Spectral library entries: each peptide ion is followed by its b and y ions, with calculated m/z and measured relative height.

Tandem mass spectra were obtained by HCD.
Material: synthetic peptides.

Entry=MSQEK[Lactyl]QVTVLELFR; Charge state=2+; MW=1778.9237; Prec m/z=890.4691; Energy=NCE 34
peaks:
175.1190;32 [y1]
219.0798;10 [b2]
322.1874;11 [y2]
347.1384;6 [b3]
435.2714;29 [y3]
476.1810;9 [b4]
564.3140;26 [y4]
676.2971;10 [b5]
677.3981;28 [y5]
776.4665;23 [y6]
877.5142;100 [y7]
976.5826;80 [y8]
1104.6411;97 [y9]
1304.7572;53 [y10]
1433.7998;40 [y11]
END

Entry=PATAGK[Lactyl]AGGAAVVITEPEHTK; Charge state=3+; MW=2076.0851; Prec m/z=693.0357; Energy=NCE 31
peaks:
147.1128;15 [y1]
169.0972;13 [b2]
248.1605;16 [y2]
270.1448;3 [b3]
306.1610;10 [y5(2+)]
341.1819;17 [b4]
363.6927;15 [b8(2+)]
385.2194;6 [y3]
392.2034;14 [b9(2+)]
398.2034;10 [b5]
421.2061;16 [y7(2+)]
427.7220;24 [b10(2+)]
463.2405;26 [b11(2+)]
512.7747;10 [b12(2+)]
514.2620;100 [y4]
598.3195;5 [b6]
611.3148;66 [y5]
669.3566;8 [b7]
740.3574;16 [y6]
783.3995;8 [b9]
840.4518;7 [y16(2+)]
841.4050;63 [y7]
854.4366;13 [b10]
925.4738;49 [b11]
954.4891;16 [y8]
1024.5422;7 [b12]
1053.5575;14 [y9]
1123.6106;6 [b13]
1152.6259;8 [y10]
1223.6631;5 [y11]
END

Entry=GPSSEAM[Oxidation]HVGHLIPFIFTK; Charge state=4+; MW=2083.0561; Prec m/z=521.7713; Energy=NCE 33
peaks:
147.1128;8 [y1]
155.0815;19 [b2]
242.1135;6 [b3]
248.1605;15 [y2]
369.4943;2 [b11(3+)]
376.7207;50 [y6(2+)]
395.2289;29 [y3]
458.1881;1 [b5]
508.3130;19 [y4]
529.2253;1 [b6]
553.7378;44 [b11(2+)]
558.3342;2 [y9(2+)]
610.2798;14 [b12(2+)]
644.0012;2 [y17(3+)]
655.3813;22 [y5]
666.8219;3 [b13(2+)]
704.9086;2 [y12(2+)]
752.4341;100 [y6]
788.8824;1 [b15(2+)]
813.3196;2 [b8]
813.9449;2 [y14(2+)]
865.5182;9 [y7]
878.4662;2 [y15(2+)]
912.3880;4 [b9]
969.4095;6 [b10]
978.6023;2 [y8]
1106.4684;2 [b11]
1172.6826;3 [y10]
END